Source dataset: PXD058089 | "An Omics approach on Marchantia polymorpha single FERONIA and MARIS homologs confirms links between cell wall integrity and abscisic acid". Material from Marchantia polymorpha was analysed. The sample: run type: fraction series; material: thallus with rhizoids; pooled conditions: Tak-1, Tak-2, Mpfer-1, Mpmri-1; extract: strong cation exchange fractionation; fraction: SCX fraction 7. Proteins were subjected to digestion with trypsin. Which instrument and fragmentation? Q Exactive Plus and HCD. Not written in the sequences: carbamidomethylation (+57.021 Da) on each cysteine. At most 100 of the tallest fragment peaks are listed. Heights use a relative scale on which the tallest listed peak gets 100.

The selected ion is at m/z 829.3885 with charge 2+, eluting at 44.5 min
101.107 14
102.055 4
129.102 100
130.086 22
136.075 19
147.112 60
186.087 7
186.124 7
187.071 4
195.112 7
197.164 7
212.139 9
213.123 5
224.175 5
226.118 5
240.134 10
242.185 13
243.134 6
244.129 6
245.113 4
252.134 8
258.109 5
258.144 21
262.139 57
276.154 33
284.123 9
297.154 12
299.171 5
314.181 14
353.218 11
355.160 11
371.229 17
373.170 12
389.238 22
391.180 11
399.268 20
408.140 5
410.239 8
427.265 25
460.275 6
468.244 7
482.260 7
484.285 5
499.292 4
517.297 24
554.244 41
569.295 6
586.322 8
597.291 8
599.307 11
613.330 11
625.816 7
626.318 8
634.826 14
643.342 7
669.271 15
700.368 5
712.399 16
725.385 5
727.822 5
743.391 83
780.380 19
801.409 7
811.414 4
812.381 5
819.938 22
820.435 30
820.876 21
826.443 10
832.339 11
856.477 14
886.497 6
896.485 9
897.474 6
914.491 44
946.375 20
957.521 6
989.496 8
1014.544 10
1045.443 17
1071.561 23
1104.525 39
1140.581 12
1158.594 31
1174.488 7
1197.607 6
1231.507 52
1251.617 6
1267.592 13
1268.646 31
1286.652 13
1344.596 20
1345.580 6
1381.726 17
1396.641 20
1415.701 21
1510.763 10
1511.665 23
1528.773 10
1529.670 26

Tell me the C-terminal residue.
Lysine, symbol K.

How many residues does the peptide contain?
The peptide is 14 residues long.

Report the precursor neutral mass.
The calculation (m/z − 1.00728) × 2 returns 1656.762 Da.

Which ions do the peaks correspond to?
147.11	y1 +K
262.14	y2 +D
391.18	y3 +E
554.24	y4 +Y
669.27	y5 +D
832.34	y6 +Y
946.38	y7 +N
1045.44	y8 +V
1174.49	y9 +E
1231.51	y10 +G
1344.60	y11 +I
1529.67	y13 +GQ
186.12	b2 +KG
314.18	b3 +Q
427.27	b4 +I
484.29	b5 +G
613.33	b6 +E
712.40	b7 +V
826.44	b8 +N
989.50	b9 +Y
1104.53	b10 +D
1267.59	b11 +Y
1396.64	b12 +E
1511.67	b13 +D
129.10	y1-H2O
130.09	y1-NH3
244.13	y2-H2O
245.11	y2-NH3
373.17	y3-H2O
727.82	y12-H2O++
297.15	b3-NH3
410.24	b4-NH3
101.11	a1
399.27	a4
820.88	prec-NH3++
186.09	int(GQ)
187.07	int(GE)
299.17	int(GQI)
408.14	int(DYE)
102.06	imm E
136.08	imm Y

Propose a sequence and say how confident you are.
  KGQIGEVNYDYEDK, probability 0.99
Probably mixed in: KLEQSGGTLPEGAIEK, charge 2, m/z 828.94; its peaks: b2 242.19, y2 276.15, b3 371.23, y3 389.24, y4 460.28, y5 517.30, b5 586.32, b6 643.34, y7 743.39, b8 801.41, y8 856.48, b9 914.49, y9 957.52, y10 1014.54, y11 1071.56, b11 1140.58, y12 1158.59, b12 1197.61, b13 1268.65, y13 1286.65, b14 1381.73, y14 1415.70, b15 1510.76, y15 1528.77